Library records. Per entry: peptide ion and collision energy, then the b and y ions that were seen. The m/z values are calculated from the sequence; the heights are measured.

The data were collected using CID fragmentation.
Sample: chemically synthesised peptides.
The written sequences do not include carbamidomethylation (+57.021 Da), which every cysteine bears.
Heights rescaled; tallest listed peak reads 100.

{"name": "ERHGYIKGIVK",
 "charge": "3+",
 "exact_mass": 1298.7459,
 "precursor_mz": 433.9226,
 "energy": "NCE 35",
 "msms": {"147.113": [17, "y1"], "212.109": [3, "b3++"], "240.619": [5, "b4++"], "246.181": [5, "y2"], "272.694": [10, "y5++"], "286.151": [5, "b2"], "322.151": [16, "b5++"], "329.237": [10, "y6++"], "359.265": [3, "y3"], "378.693": [10, "b6++"], "410.768": [7, "y7++"], "416.287": [53, "y4"], "423.210": [17, "b3"], "442.741": [3, "b7++"], "471.251": [10, "b8++"], "480.231": [14, "b4"], "507.808": [9, "y9++"], "527.793": [22, "b9++"], "544.382": [29, "y5"], "577.327": [100, "b10++"], "585.859": [28, "y10++"], "643.295": [19, "b5"], "657.466": [14, "y6"], "756.379": [26, "b6"]}}

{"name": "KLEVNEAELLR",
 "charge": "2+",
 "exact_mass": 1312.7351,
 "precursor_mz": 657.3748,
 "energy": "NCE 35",
 "msms": {"242.186": [6, "b2"], "288.203": [4, "y2"], "371.229": [8, "b3"], "401.287": [20, "y3"], "470.297": [10, "b4"], "472.264": [1, "y8++"], "530.330": [13, "y4"], "536.785": [3, "y9++"], "584.340": [4, "b5"], "593.327": [3, "y10++"], "601.367": [38, "y5"], "713.383": [8, "b6"], "730.409": [24, "y6"], "784.420": [4, "b7"], "844.452": [76, "y7"], "913.463": [11, "b8"], "943.521": [61, "y8"], "1026.547": [6, "b9"], "1072.563": [100, "y9"], "1139.631": [10, "b10"], "1185.647": [63, "y10"]}}

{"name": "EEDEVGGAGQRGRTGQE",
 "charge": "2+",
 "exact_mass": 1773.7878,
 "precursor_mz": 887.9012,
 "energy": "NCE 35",
 "msms": {"494.750": [1, "y9++"], "530.268": [2, "y10++"], "558.779": [3, "y11++"], "587.290": [4, "y12++"], "590.289": [1, "y5"], "636.824": [33, "y13++"], "647.311": [9, "y6"], "671.311": [4, "b13++"], "701.345": [100, "y14++"], "750.345": [8, "b15++"], "758.859": [20, "y15++"], "814.375": [14, "b16++"], "823.380": [20, "y16++"], "972.391": [2, "b10"], "1128.492": [4, "b11"]}}

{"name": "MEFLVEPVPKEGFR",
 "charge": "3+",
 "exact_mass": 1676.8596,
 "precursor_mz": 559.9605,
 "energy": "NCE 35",
 "msms": {"261.090": [13, "b2"], "367.203": [3, "y6++"], "408.159": [7, "b3"], "465.264": [7, "y8++"], "521.243": [8, "b4"], "529.785": [10, "y9++"], "579.319": [29, "y10++"], "620.311": [2, "b5"], "636.346": [23, "y5"], "709.396": [100, "y12++"], "733.399": [1, "y6"], "749.354": [1, "b6"], "773.917": [14, "y13++"]}}

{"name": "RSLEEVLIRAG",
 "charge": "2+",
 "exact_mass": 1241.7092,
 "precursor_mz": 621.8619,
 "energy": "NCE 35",
 "msms": {"244.140": [9, "b2"], "303.178": [9, "y3"], "357.224": [4, "b3"], "357.693": [3, "b6++"], "379.232": [1, "y7++"], "414.235": [8, "b7++"], "416.262": [11, "y4"], "470.777": [5, "b8++"], "486.267": [32, "b4"], "500.295": [4, "y9++"], "529.346": [33, "y5"], "543.811": [4, "y10++"], "548.827": [100, "b9++"], "584.346": [52, "b10++"], "615.310": [14, "b5"], "628.414": [35, "y6"], "714.378": [23, "b6"], "757.457": [54, "y7"], "827.462": [48, "b7"], "886.499": [30, "y8"], "940.546": [26, "b8"], "999.583": [48, "y9"]}}

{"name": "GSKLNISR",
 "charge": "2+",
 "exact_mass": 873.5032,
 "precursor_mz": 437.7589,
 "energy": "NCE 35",
 "msms": {"175.119": [9, "y1"], "245.143": [3, "y4++"], "262.151": [14, "y2"], "273.156": [6, "b3"], "350.703": [6, "b7++"], "365.732": [67, "y6++"], "375.235": [16, "y3"], "386.240": [25, "b4"], "409.248": [16, "y7++"], "489.278": [79, "y4"], "500.283": [5, "b5"], "602.362": [100, "y5"], "613.367": [7, "b6"], "700.399": [3, "b7"], "730.457": [5, "y6"]}}

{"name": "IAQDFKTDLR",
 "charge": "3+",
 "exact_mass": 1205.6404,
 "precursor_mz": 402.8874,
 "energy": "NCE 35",
 "msms": {"175.119": [25, "y1"], "185.128": [14, "b2"], "252.642": [1, "y4++"], "288.203": [49, "y2"], "313.187": [4, "b3"], "316.690": [1, "y5++"], "352.192": [1, "b6++"], "390.224": [65, "y6++"], "428.214": [21, "b4"], "447.738": [5, "y7++"], "460.230": [28, "b8++"], "504.278": [8, "y4"], "511.767": [55, "y8++"], "516.772": [2, "b9++"], "547.285": [100, "y9++"], "575.282": [2, "b5"]}}

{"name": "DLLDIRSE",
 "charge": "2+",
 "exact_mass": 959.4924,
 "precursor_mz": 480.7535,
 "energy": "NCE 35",
 "msms": {"148.060": [7, "y1"], "229.118": [64, "b2"], "235.092": [8, "y2"], "342.202": [33, "b3"], "366.698": [18, "y6++"], "391.194": [25, "y3"], "407.227": [5, "b7++"], "423.240": [3, "y7++"], "457.229": [25, "b4"], "504.278": [30, "y4"], "570.313": [12, "b5"], "619.305": [96, "y5"], "726.414": [11, "b6"], "732.389": [100, "y6"], "813.446": [8, "b7"]}}

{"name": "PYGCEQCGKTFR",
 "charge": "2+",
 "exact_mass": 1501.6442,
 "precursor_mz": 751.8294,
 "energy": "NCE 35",
 "msms": {"261.123": [7, "b2"], "318.145": [7, "b3"], "322.187": [8, "y2"], "423.235": [29, "y3"], "448.724": [1, "y7++"], "478.175": [7, "b4"], "513.245": [2, "y8++"], "540.716": [2, "b9++"], "551.330": [9, "y4"], "591.239": [2, "b10++"], "593.261": [10, "y9++"], "607.218": [12, "b5"], "608.352": [32, "y5"], "621.771": [100, "y10++"], "703.303": [77, "y11++"], "735.277": [12, "b6"], "768.382": [37, "y6"], "895.307": [4, "b7"], "896.441": [38, "y7"], "952.329": [2, "b8"], "1025.483": [26, "y8"], "1080.424": [23, "b9"], "1181.471": [2, "b10"], "1185.514": [13, "y9"], "1242.535": [44, "y10"], "1328.540": [7, "b11"], "1405.599": [2, "y11"]}}

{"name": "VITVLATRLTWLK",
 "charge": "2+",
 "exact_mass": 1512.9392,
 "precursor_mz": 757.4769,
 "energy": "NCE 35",
 "msms": {"260.197": [14, "y2"], "314.207": [10, "b3"], "408.758": [5, "y6++"], "413.276": [19, "b4"], "446.276": [29, "y3"], "484.319": [12, "b9++"], "494.801": [10, "y8++"], "526.360": [10, "b5"], "534.842": [7, "b10++"], "547.324": [26, "y4"], "551.343": [17, "y9++"], "597.397": [17, "b6"], "600.877": [33, "y10++"], "627.882": [33, "b11++"], "651.401": [100, "y11++"], "660.408": [29, "y5"], "684.424": [31, "b12++"], "698.445": [19, "b7"], "707.943": [43, "y12++"], "816.509": [17, "y6"], "854.546": [29, "b8"], "917.557": [43, "y7"], "967.630": [38, "b9"], "988.594": [69, "y8"], "1068.678": [67, "b10"], "1101.678": [48, "y9"], "1200.746": [17, "y10"], "1254.757": [62, "b11"], "1301.794": [19, "y11"], "1367.841": [62, "b12"]}}

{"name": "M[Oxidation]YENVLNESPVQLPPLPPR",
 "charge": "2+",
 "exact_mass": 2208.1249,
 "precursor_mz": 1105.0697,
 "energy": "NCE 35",
 "msms": {"369.224": [13, "y3"], "440.149": [1, "b3"], "554.192": [1, "b4"], "579.361": [2, "y5"], "653.260": [9, "b5"], "676.414": [100, "y6"], "766.344": [5, "b6"], "789.498": [13, "y7"], "880.387": [3, "b7"], "917.557": [2, "y8"], "1009.430": [11, "b8"], "1096.462": [7, "b9"], "1113.678": [8, "y10"], "1200.710": [7, "y11"], "1292.583": [3, "b11"], "1329.753": [2, "y12"], "1420.641": [2, "b12"], "1443.795": [3, "y13"], "1533.725": [12, "b13"], "1556.880": [2, "y14"], "1840.915": [4, "b16"]}}

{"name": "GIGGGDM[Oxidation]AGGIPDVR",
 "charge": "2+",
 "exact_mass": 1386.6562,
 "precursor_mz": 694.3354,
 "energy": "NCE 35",
 "msms": {"274.187": [31, "y2"], "389.214": [2, "y3"], "457.204": [2, "b6"], "486.267": [100, "y4"], "552.261": [1, "y11++"], "580.772": [3, "y12++"], "599.351": [5, "y5"], "604.240": [2, "b7"], "609.283": [26, "y13++"], "656.373": [6, "y6"], "665.825": [2, "y14++"], "675.277": [10, "b8"], "713.394": [17, "y7"], "732.298": [7, "b9"], "784.431": [7, "y8"], "789.320": [4, "b10"], "902.404": [55, "b11"], "931.467": [6, "y9"], "999.456": [2, "b12"], "1046.494": [1, "y10"], "1103.515": [2, "y11"], "1114.483": [20, "b13"], "1160.536": [4, "y12"], "1213.552": [4, "b14"], "1217.558": [2, "y13"]}}